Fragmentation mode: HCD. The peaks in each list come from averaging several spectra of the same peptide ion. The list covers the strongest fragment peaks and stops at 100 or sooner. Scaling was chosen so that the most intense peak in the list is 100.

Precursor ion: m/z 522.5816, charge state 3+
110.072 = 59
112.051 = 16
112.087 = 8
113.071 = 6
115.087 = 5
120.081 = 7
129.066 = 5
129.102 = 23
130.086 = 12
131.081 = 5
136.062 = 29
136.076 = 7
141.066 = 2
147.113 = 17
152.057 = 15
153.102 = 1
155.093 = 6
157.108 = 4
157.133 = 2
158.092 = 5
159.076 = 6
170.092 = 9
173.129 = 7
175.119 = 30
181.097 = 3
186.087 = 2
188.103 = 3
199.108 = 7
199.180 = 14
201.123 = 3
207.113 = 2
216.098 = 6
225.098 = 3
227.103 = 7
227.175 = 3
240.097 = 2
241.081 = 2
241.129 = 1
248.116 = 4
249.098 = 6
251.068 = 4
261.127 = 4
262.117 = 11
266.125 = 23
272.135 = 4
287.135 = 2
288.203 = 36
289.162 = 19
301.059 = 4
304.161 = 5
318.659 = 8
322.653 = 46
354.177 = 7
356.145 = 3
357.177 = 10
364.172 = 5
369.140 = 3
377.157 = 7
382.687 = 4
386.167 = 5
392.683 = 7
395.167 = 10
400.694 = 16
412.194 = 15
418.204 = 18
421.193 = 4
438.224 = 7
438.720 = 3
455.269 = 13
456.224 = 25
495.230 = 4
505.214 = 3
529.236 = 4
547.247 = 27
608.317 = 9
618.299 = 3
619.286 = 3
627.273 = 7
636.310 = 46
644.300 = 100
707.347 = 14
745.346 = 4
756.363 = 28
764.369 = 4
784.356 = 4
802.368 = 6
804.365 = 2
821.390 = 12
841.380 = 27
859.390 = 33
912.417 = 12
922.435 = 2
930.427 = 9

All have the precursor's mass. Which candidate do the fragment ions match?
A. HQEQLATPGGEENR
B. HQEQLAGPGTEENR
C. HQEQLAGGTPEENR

Result: C, HQEQLAGGTPEENR. Matching the b and y ions to the spectrum gives 13 for A, 16 for B and 21 for C.

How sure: 99%
Assigned peaks: 175.119: y1+ | 289.162: y2+ | 418.204: y3+ | 547.247: y4+ | 644.300: y5+ | 322.653: y5++ | 745.346: y6+ | 802.368: y7+ | 859.390: y8+ | 930.427: y9+ | 266.125: b2+ | 395.167: b3+ | 262.117: b4++ | 636.310: b5+ | 318.659: b5++ | 707.347: b6+ | 354.177: b6++ | 764.369: b7+ | 382.687: b7++ | 821.390: b8+ | 922.435: b9+ | 157.108: y1-H2O+ | 158.092: y1-NH3+ | 272.135: y2-NH3+ | 529.236: y4-H2O+ | 627.273: y5-NH3+ | 364.172: y6-H2O++ | 784.356: y7-H2O+ | 392.683: y7-H2O++ | 841.380: y8-H2O+ | 421.193: y8-H2O++ | 912.417: y9-H2O+ | 248.116: b2-H2O+ | 249.098: b2-NH3+ | 377.157: b3-H2O+ | 505.214: b4-H2O+ | 618.299: b5-H2O+ | 619.286: b5-NH3+ | 804.365: b8-NH3+ | 608.317: a5+ | 129.066: int. AG | 131.081: int. GT-CO | 141.066: int. GT-H2O | 159.076: int. GT | 181.097: int. TP-H2O | 186.087: int. AGG | 199.108: int. TP | 216.098: int. GGT | 227.103: int. PE | 287.135: int. AGGT | 356.145: int. PEE | 386.167: int. QEQ | 110.072: immonium H | 112.087: immonium R-NH3